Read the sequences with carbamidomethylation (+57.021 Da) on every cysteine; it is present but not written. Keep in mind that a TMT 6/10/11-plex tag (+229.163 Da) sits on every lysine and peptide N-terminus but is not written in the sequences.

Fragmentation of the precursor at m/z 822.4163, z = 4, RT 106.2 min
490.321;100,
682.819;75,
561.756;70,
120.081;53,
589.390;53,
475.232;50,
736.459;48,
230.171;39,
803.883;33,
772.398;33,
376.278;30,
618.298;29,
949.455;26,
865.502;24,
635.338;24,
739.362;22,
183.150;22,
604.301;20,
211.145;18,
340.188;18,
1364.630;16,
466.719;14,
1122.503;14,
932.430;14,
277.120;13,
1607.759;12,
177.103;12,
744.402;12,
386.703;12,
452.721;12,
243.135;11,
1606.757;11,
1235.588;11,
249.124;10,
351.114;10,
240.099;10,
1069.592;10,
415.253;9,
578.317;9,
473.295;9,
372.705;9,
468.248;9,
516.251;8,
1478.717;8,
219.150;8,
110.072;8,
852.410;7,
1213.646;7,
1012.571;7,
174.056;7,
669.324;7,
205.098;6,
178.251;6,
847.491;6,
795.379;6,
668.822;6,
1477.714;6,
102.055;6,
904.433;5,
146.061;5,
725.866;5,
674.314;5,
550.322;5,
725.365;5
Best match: GQYGHCW(+3.99)IEIEPLEQGSGFEFVNK, 0.90
Modified residues: oxidation to kynurenine on W7; Formula: C143[13C]8H222N34[15N]2O44S; Theoretical neutral mass: 3285.6170 Da; Precursor mass error: +5.8 ppm; Matched intensity: 83%; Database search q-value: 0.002; Protein: Elongation factor G (fusA, B8G1W3); Protein positions: 503-526; Protein's organism: Desulfitobacterium hafniense; Residues the ladder does not order: G1-Q2, L13-Q15, G16-S17
Fragment annotation: {"102.055": "E immonium", "110.072": "H immonium", "120.081": "F immonium", "177.103": "int. GF-CO", "183.150": "int. PL-CO", "205.098": "int. GF", "211.145": "int. PL", "230.171": "tag ion", "243.135": "int. IE", "249.124": "int. FE-CO", "277.120": "int. FE", "340.188": "int. IEP", "351.114": "int. CW(+3.99)", "376.278": "y1", "386.703": "b5++", "415.253": "b2", "466.719": "b6++", "468.248": "int. PLEQ", "473.295": "y2-NH3", "490.321": "y2", "550.322": "a3", "561.756": "b7++", "578.317": "b3", "589.390": "y3", "618.298": "b8++", "635.338": "b4", "682.819": "b9++", "736.459": "y4", "739.362": "b10++", "744.402": "a5", "772.398": "b5", "803.883": "b11++", "847.491": "y5-H2O", "852.410": "b12++", "865.502": "y5", "904.433": "a6", "932.430": "b6", "1012.571": "y6", "1069.592": "y7", "1122.503": "b7", "1213.646": "y9", "1235.588": "b8", "1364.630": "b9", "1477.714": "b10", "1478.717": "b10 iso1", "1606.757": "b11", "1607.759": "b11 iso1"}

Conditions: Source organism: Desulfitobacterium hafniense DCB-2. Conditions of this sample: strain: DCB-2; material: cells; extract: OFF-Gel peptide fraction; fraction: 02. Cleaved with trypsin. Mass spectrometer: Orbitrap Fusion Lumos. Fragmentation method: HCD.